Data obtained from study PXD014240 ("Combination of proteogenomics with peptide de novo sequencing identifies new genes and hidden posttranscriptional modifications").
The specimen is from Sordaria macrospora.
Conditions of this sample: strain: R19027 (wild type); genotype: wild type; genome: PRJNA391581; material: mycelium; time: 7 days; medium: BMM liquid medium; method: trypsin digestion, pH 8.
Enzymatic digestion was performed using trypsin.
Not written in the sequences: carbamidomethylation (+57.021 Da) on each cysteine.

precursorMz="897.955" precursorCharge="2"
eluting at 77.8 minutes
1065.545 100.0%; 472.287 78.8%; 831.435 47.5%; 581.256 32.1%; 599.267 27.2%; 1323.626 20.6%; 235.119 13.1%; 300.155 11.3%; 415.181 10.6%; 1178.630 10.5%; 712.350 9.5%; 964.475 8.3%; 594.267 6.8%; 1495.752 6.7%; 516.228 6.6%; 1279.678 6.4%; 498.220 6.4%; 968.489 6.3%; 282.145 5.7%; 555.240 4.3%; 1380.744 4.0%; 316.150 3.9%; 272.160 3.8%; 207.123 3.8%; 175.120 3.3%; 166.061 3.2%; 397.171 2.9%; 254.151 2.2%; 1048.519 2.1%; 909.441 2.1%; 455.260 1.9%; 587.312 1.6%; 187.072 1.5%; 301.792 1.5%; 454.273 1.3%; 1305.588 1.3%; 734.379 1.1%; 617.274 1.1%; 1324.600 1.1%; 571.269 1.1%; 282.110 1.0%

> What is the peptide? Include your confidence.
#1 [+42.0106]-GSIDTTLPHPFDPLSR (99%)

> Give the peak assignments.
y1 175.120
y4 472.287
y5 587.312
y6 734.379
y7 831.435
y8 968.489
y9 1065.545
y10 1178.630
y11 1279.678
y13 1495.752
b2 187.072
b3 300.155
b4 415.181
b5 516.228
b6 617.274
b9 964.475
b12 1323.626
y4-H2O 454.273
y4-NH3 455.260
y9-NH3 1048.519
b3-H2O 282.145
b4-H2O 397.171
b5-H2O 498.220
b6-H2O 599.267
b7-H2O 712.350
a3 272.160
int PH-CO 207.123
int PH 235.119
int SID 316.150
int PHPFD 594.267

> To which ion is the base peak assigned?
At m/z 1065.545: y9, corresponding to the last 9 residues (PHPFDPLSR), charge 1+.